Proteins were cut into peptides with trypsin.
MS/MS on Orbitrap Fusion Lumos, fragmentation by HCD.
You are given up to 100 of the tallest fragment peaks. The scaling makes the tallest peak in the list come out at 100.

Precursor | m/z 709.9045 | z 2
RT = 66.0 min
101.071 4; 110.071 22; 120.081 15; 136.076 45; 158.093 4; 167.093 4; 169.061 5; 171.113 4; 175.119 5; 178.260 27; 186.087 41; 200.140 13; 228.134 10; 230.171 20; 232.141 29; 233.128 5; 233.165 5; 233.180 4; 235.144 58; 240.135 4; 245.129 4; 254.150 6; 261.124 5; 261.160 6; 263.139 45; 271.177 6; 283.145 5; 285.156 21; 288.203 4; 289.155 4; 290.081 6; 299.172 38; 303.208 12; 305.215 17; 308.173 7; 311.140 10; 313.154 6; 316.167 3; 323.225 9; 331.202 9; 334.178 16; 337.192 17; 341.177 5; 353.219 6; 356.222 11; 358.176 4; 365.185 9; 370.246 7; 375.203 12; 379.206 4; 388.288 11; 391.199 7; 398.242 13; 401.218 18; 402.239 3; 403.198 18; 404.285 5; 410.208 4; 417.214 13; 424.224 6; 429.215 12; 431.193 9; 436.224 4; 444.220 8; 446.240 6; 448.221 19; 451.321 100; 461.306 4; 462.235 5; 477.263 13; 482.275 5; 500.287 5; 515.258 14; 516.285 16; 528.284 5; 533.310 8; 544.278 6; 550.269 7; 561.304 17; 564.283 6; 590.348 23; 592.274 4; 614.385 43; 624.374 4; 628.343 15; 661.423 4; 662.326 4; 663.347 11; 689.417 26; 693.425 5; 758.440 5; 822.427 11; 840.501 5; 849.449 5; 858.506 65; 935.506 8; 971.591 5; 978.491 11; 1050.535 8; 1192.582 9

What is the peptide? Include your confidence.
YVANLFPYK(tmtpro) (near certain, 99%)

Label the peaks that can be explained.
y1 at 451.321, y4 at 858.506, a2 at 235.144, b2 at 263.139, imm(Y) at 136.076, y2 at 614.385, int ANL at 299.172, int VAN at 285.156, b4 at 448.221, tag ion at 305.215, b5 at 561.304, b3 at 334.178, imm(F) at 120.081, int VANL at 398.242, int NLF at 375.203, b4-NH3 at 431.193, a5 at 533.310, b5-NH3 at 544.278, int ANLF at 446.240, y3-H2O at 693.425, y4-H2O at 840.501, y5 at 971.591, b2-H2O at 245.129, b3-H2O at 316.167